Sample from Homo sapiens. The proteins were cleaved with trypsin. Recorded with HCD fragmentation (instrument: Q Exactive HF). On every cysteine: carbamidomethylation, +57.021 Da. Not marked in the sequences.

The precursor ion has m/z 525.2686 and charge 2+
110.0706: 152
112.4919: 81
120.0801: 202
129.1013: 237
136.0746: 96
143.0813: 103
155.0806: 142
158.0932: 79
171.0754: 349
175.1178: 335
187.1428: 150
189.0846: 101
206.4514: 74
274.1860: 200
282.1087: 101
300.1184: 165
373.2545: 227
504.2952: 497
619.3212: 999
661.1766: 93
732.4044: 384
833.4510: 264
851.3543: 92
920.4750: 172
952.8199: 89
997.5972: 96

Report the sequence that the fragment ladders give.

From precursor m/z 525.2686 and charge 2+, the neutral mass comes to 1048.523 Da.

y series from the C-terminal end, starting value H2O + H+ (19.018):
y1 175.1178: +156.1000 = R
y2 274.1860: +99.0682 = V
y3 373.2545: +99.0685 = V
y4 504.2952: +131.0407 = M
y5 619.3212: +115.0260 = tentatively D
y6 732.4044: +113.0832 = L/I
y7 833.4510: +101.0466 = T
y8 920.4750: +87.0240 = S
Last y -> MH+ (whole peptide): 129.05 = E

The steps fix ESTL<gap 115.0260>MVVR, where a mass stands for residues that they leave open. Leu and Ile weigh the same, so both are written L.

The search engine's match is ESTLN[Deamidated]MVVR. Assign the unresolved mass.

N[Deamidated] accounts for the 115.0260 gap (calc. 115.027).
Whole peptide: calculated 1048.522 Da, measured 1048.523.

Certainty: 99%
Ion assignments:
175.1178  y1+
274.1860  y2+
373.2545  y3+
504.2952  y4+
619.3212  y5+
732.4044  y6+
833.4510  y7+
920.4750  y8+
158.0932  y1-NH3+
300.1184  b3-H2O+
189.0846  a2+